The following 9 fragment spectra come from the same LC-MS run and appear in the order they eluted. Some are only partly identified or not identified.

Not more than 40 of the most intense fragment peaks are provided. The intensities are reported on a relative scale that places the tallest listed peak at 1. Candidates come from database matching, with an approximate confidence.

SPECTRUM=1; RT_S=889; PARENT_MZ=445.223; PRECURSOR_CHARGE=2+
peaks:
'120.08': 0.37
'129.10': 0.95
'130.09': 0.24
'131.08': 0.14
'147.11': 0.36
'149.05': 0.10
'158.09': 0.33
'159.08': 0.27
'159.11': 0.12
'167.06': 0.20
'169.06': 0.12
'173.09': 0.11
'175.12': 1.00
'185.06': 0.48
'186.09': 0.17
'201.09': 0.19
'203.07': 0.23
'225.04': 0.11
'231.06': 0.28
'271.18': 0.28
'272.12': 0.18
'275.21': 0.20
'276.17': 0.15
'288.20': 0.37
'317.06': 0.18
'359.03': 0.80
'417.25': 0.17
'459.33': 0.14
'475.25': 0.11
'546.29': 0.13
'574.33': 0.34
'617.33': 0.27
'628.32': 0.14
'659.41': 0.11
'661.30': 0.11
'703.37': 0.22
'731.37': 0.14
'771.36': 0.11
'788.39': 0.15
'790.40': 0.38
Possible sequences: {"TGNAEELR": 0.99}
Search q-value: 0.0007 | From protein: Small ribosomal subunit protein bS16 (rpsP, B4EUW4)
Peak identities:
| m/z | ion |
|---|---|
| 131.08 | a2 |
| 158.09 | y1-NH3 |
| 159.08 | b2 |
| 175.12 | y1 |
| 271.18 | y2-NH3 |
| 288.20 | y2 |
| 417.25 | y3 |
| 546.29 | y4 |
| 617.33 | y5 |
| 731.37 | y6 |
| 771.36 | y7-NH3 |
| 788.39 | y7 |

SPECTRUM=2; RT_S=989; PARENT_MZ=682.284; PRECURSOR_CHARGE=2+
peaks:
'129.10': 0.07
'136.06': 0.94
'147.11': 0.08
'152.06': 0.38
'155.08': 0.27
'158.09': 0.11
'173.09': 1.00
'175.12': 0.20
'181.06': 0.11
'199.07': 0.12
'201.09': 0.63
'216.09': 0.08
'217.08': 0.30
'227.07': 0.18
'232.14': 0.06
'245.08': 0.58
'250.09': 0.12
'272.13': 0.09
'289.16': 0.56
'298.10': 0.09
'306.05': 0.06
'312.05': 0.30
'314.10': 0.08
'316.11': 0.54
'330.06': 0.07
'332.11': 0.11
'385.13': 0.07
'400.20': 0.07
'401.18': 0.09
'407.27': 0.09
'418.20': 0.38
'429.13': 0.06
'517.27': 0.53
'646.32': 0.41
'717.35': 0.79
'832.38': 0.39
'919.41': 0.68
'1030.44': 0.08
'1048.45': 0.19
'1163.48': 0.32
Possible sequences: {"AEDESDAEVEGGR": 0.99}
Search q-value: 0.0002 | From protein: Translation initiation factor IF-2 (infB, B4F2B9)
Peak identities:
| m/z | ion |
|---|---|
| 158.09 | y1-NH3 |
| 173.09 | a2 |
| 175.12 | y1 |
| 199.07 | internal ES-H2O |
| 201.09 | b2 |
| 217.08 | internal ES |
| 227.07 | internal ED-H2O |
| 232.14 | y2 |
| 245.08 | internal ED |
| 272.13 | y3-NH3 |
| 289.16 | y3 |
| 298.10 | b3-H2O |
| 314.10 | internal DES-H2O |
| 316.11 | b3 |
| 332.11 | internal DES |
| 400.20 | y4-H2O |
| 401.18 | y4-NH3 |
| 418.20 | y4 |
| 517.27 | y5 |
| 646.32 | y6 |
| 717.35 | y7 |
| 832.38 | y8 |
| 919.41 | y9 |
| 1030.44 | y10-H2O |
| 1048.45 | y10 |
| 1163.48 | y11 |

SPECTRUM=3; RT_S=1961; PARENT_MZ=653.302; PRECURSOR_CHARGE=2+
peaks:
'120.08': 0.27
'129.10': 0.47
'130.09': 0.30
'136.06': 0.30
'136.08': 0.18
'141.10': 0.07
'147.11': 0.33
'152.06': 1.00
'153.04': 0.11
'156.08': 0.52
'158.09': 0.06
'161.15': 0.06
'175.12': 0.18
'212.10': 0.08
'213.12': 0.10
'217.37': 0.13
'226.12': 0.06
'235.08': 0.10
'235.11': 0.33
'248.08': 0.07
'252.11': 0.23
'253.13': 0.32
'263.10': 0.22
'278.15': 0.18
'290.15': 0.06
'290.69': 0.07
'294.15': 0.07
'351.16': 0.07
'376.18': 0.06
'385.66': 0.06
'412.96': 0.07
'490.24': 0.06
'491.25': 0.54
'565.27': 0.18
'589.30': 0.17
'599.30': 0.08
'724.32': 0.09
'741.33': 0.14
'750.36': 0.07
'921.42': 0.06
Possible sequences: {"DFLNHNPTNPH": 0.99}
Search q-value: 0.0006 | From protein: Transketolase (tktA, B4EUH6)
Peak identities:
| m/z | ion |
|---|---|
| 120.08 | F immonium |
| 156.08 | y1 |
| 253.13 | y2 |
| 263.10 | b2 |
| 376.18 | b3 |
| 490.24 | b4 |
| 565.27 | y5 |
| 724.32 | b6-NH3 |
| 741.33 | b6 |
| 921.42 | b8-H2O |

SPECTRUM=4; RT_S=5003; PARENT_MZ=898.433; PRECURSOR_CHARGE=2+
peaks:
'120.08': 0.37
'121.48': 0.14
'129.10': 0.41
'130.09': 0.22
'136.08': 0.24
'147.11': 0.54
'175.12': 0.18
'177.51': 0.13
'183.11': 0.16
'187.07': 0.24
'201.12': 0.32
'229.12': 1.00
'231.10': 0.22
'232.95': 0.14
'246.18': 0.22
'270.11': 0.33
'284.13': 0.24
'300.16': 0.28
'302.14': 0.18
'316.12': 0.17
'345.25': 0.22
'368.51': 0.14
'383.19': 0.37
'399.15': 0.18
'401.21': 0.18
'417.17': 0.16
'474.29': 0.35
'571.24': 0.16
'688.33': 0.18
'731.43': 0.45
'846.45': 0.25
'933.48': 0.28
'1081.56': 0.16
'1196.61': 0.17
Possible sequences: {"LDATEADFSN[Deamidated]GTVEVVK": 0.90}
From protein: Exported protein (PMI1454, B4EX89)
Peak identities:
| m/z | ion |
|---|---|
| 120.08 | F immonium |
| 129.10 | y1-H2O |
| 130.09 | y1-NH3 |
| 147.11 | y1 |
| 187.07 | internal DA |
| 201.12 | a2 |
| 229.12 | b2 |
| 231.10 | internal TE |
| 246.18 | y2 |
| 284.13 | internal ATE-H2O |
| 300.16 | b3 |
| 302.14 | internal ATE |
| 316.12 | internal EAD |
| 345.25 | y3 |
| 383.19 | b4-H2O |
| 401.21 | b4 |
| 417.17 | internal DATE |
| 474.29 | y4 |
| 731.43 | y7 |
| 846.45 | y8 |
| 933.48 | y9 |

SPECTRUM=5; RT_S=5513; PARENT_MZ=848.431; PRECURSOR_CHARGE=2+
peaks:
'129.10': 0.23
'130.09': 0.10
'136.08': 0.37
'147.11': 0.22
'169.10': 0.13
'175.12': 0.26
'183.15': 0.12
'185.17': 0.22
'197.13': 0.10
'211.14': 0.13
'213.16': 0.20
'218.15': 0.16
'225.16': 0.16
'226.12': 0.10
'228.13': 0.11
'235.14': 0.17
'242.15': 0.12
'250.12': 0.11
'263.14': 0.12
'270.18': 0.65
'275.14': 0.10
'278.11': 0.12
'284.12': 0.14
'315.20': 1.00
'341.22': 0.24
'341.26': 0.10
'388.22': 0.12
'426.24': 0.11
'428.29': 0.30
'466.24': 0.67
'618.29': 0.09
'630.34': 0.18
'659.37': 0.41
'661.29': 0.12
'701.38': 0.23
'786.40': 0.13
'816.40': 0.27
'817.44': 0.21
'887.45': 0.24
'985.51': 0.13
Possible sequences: {"VGIVYNYAN[Deamidated]ASDLPAK": 0.98}
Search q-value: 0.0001 | From protein: asparaginase (ansB, B4EVA1)
Peak identities:
| m/z | ion |
|---|---|
| 129.10 | a2 |
| 130.09 | y1-NH3 |
| 136.08 | Y immonium |
| 147.11 | y1 |
| 169.10 | internal PA |
| 183.15 | internal LP-CO |
| 185.17 | internal IV-CO |
| 211.14 | internal LP |
| 213.16 | internal IV |
| 218.15 | y2 |
| 235.14 | internal VY-CO |
| 250.12 | internal YN-CO |
| 263.14 | internal VY |
| 270.18 | b3 |
| 278.11 | internal YN |
| 315.20 | y3 |
| 428.29 | y4 |
| 630.34 | y6 |
| 701.38 | y7 |
| 816.40 | y8 |
| 887.45 | y9 |

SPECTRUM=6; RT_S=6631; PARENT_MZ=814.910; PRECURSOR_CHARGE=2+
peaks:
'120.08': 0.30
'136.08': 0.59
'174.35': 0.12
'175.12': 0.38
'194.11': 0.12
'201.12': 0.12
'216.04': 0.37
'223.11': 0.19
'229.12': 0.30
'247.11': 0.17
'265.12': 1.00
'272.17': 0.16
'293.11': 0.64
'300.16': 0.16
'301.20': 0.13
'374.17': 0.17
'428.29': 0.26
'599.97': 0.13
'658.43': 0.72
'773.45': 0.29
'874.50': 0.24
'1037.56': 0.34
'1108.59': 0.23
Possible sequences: {"EYVEAYTN[Deamidated]ASLIVR": 0.99}
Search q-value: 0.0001 | From protein: Formate dehydrogenase-O, major subunit (fdoG, B4F0S4)
Peak identities:
| m/z | ion |
|---|---|
| 136.08 | Y immonium |
| 175.12 | y1 |
| 201.12 | internal SL |
| 229.12 | internal VE |
| 265.12 | a2 |
| 293.11 | b2 |
| 300.16 | internal VEA |
| 374.17 | b3-H2O |
| 658.43 | y6 |
| 773.45 | y7 |
| 874.50 | y8 |
| 1037.56 | y9 |
| 1108.59 | y10 |

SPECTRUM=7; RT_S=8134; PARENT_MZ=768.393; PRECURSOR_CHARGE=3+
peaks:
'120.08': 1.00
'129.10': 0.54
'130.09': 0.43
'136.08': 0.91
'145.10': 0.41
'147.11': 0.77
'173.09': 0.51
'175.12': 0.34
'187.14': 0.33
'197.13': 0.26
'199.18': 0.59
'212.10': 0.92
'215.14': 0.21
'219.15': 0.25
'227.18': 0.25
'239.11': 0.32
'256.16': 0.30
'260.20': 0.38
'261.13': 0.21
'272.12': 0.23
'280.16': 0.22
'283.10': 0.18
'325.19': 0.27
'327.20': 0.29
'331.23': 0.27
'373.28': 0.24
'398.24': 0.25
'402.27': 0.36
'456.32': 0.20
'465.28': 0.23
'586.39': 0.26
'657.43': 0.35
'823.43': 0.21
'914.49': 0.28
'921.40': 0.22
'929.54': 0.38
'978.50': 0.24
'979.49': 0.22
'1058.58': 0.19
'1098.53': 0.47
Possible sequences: {"TAVGDEGGYAPNLESNAAALAAIK": 0.90}
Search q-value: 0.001 | From protein: Enolase (eno, B4EUF7)
Peak identities:
| m/z | ion |
|---|---|
| 129.10 | y1-H2O |
| 130.09 | y1-NH3 |
| 136.08 | Y immonium |
| 145.10 | a2 |
| 147.11 | y1 |
| 173.09 | b2 |
| 212.10 | internal PN |
| 256.16 | internal AAL |
| 260.20 | y2 |
| 272.12 | internal VGD |
| 325.19 | internal PNL |
| 327.20 | internal AAAL |
| 331.23 | y3 |
| 402.27 | y4 |
| 586.39 | y6 |
| 657.43 | y7 |
| 921.40 | b10 |
| 929.54 | y10 |
| 979.49 | y20-NH3²⁺ |
| 1058.58 | y11 |

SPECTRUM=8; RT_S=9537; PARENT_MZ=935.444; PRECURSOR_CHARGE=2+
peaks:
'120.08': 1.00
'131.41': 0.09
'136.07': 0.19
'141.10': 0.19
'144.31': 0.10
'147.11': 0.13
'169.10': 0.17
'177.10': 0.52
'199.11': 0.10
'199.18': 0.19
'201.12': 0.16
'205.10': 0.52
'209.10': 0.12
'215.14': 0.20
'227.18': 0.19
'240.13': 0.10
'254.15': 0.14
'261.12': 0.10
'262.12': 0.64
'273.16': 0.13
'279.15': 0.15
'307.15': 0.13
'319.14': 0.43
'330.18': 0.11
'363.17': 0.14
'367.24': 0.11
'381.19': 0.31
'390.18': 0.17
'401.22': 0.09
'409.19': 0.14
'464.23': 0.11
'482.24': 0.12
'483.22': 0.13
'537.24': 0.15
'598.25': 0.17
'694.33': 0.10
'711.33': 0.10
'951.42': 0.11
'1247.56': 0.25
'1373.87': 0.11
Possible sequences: {"GFGFITPAAGGEDIFAHY": 0.90}
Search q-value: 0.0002 | From protein: Cold shock-like protein CspD (cspD, B4EV81)
Peak identities:
| m/z | ion |
|---|---|
| 120.08 | F immonium |
| 136.07 | Y immonium |
| 141.10 | internal PA-CO |
| 169.10 | internal PA |
| 177.10 | a2 |
| 199.11 | internal TP |
| 205.10 | b2 |
| 209.10 | internal AH |
| 215.14 | internal IT |
| 240.13 | internal PAA |
| 262.12 | b3 |
| 319.14 | y2 |
| 381.19 | a4 |
| 390.18 | y3 |
| 409.19 | b4 |
| 537.24 | y4 |
| 951.42 | y8 |
| 1247.56 | y12 |

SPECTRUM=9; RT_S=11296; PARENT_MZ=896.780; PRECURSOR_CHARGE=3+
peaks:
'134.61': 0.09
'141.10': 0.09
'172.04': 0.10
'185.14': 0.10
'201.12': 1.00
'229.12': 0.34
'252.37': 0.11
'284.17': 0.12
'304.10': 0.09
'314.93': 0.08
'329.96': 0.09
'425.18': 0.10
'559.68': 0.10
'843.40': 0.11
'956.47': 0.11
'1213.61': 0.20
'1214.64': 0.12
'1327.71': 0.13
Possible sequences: {"DLMN[Deamidated]GSVTLMGELLGSIINATGTDHK": 0.60, "other": 0.40}
Peak identities:
| m/z | ion |
|---|---|
| 201.12 | a2 |
| 229.12 | b2 |
| 284.17 | y2 |
| 843.40 | y8 |
| 956.47 | y9 |
| 1213.61 | y12 |

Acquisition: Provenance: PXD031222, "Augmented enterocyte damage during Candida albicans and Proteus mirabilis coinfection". Species in the dataset: Candida albicans and Proteus mirabilis HI4320. The study asks why coinfection of enterocytes with Candida albicans and Proteus mirabilis causes more host cell damage than either microbe alone. For proteomics, P. mirabilis was grown in plain cell culture medium (KBM) or in Candida-conditioned KBM (CCM) for 5 h. Bacterial pellets (proteome) and supernatants (secretome) were analysed to compare hemolysin HpmA abundance. Sample details: strain: HI4320; medium: KBM cell culture medium; treatment: none (unconditioned medium); time: 5 h. The proteins underwent trypsin digestion. Instrument used: Q Exactive HF.